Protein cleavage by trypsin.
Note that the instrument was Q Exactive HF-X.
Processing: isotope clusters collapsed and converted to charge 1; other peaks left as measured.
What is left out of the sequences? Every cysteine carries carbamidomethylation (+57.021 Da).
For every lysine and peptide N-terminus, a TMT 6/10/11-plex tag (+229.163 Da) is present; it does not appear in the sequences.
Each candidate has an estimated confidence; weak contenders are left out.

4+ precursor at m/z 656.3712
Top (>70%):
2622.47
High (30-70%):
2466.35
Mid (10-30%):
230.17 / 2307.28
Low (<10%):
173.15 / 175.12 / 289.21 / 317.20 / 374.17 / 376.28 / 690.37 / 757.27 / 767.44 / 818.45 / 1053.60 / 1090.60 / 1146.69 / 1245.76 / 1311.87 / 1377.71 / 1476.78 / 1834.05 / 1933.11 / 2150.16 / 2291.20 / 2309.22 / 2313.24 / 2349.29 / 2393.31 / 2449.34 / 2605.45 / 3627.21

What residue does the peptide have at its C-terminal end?
R, that is, arginine.

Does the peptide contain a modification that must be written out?
Nope.

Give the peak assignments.
mz,ion
2622.47,precursor
230.17,intact tag
1146.69,b6
317.20,b1
1377.71,y10
175.12,y1
1933.11,y13
690.37,b4
1090.60,y7
1245.76,b7
1476.78,y11
289.21,a1
1834.05,y12
2349.29,b15

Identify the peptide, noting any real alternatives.
SPFEVKVGTECGNQKVR
P(correct): 99%
Close rivals: none

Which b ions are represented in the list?
b1, b4, b6, b7 and b15.

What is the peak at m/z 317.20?
For m/z 317.20, the assignment is b1: the first residue (S), charge 1+.

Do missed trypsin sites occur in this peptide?
2, C-terminal to K6 and K15.